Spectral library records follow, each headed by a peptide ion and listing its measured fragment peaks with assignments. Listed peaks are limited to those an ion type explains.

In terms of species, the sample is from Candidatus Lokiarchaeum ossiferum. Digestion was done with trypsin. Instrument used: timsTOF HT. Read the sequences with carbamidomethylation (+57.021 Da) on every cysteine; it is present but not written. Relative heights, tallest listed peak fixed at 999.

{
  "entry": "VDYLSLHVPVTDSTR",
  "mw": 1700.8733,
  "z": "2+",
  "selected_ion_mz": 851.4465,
  "mzs": [775.40,927.50,1011.52,744.40,828.42,842.94,874.46,363.20,579.27,691.37,561.25,506.26,491.25,800.43,673.36,338.18],
  "intensities": [999,708,648,532,524,483,483,351,152,130,126,123,113,98,92,84],
  "assignment": ["y7","b8","y9","y13++","b7","precursor-NH3++","y8","y3","y5","b6","y5-H2O","y9++","b4","a7","b6-H2O","SLH internal"]
}
Confidence: firm, 99%

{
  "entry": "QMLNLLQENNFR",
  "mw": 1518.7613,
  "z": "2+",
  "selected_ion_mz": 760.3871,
  "mzs": [807.37,751.38,920.46,679.31,1147.57,583.29,1033.53,600.32,696.36,572.32,487.23,356.16,322.18,470.21,582.31,1260.65,903.44,373.19,260.11],
  "intensities": [999,935,640,475,425,423,245,129,116,108,108,77,69,63,62,54,52,51,48],
  "assignment": ["y6","precursor-H2O++","y7","y5","y9","b5-NH3","y8","b5","y11++","a5","b4","b3-NH3","y2","b4-NH3","b5-H2O","y10","y7-NH3","b3","b2"]
}
Confidence: firm, 99%